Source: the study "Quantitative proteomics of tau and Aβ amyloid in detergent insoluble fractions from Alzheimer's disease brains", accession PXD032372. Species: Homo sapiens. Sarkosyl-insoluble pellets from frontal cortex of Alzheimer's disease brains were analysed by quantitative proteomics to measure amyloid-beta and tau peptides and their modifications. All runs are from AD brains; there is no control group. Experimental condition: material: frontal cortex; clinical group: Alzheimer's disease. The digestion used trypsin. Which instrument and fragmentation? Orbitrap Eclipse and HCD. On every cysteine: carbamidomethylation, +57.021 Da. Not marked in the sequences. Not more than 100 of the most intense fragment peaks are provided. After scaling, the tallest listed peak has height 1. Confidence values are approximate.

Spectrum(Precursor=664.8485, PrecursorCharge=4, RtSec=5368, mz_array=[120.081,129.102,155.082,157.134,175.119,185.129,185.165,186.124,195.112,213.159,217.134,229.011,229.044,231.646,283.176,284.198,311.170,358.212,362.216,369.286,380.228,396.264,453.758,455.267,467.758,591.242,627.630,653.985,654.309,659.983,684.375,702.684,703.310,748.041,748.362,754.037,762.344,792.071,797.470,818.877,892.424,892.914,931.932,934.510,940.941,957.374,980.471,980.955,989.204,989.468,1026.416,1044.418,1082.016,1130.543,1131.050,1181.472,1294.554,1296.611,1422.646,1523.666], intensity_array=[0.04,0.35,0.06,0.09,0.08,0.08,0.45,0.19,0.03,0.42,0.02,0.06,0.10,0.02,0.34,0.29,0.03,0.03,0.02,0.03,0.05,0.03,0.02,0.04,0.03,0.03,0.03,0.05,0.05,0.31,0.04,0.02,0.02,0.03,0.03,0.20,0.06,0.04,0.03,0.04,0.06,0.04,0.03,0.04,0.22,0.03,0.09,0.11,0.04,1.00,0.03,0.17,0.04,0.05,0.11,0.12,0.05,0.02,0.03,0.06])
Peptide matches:
- VLALPGKPPFLTQLHSCFQTMDR, 0.99
Mods: only the fixed ones
Formula: C120H190N32O32S2
Share of listed intensity explained: 82%
Taxon: Homo sapiens
Identified fragments: 175.119 y1, 957.374 y7, 1044.418 y8, 1181.472 y9, 591.242 y9++, 1294.554 y10, 1422.646 y11, 1523.666 y12, 762.344 y12++, 818.877 y13++, 892.424 y14++, 940.941 y15++, 627.630 y15+++, 989.468 y16++, 659.983 y16+++, 702.684 y17+++, 1082.016 y18++, 1130.543 y19++, 754.037 y19+++, 213.159 b2, 284.198 b3, 1026.416 y8-H2O, 703.310 y11-NH3++, 931.932 y15-H2O++, 980.471 y16-H2O++, 980.955 y16-NH3++, 185.165 a2, 155.082 int. PG, 157.134 int. LA-CO, 185.129 int. LA, 186.124 int. GK, 195.112 int. PP, 283.176 int. PGK, 358.212 int. PFL, 380.228 int. PGKP, 455.267 int. PPFL, 120.081 immonium F, 1131.050 y19++ iso1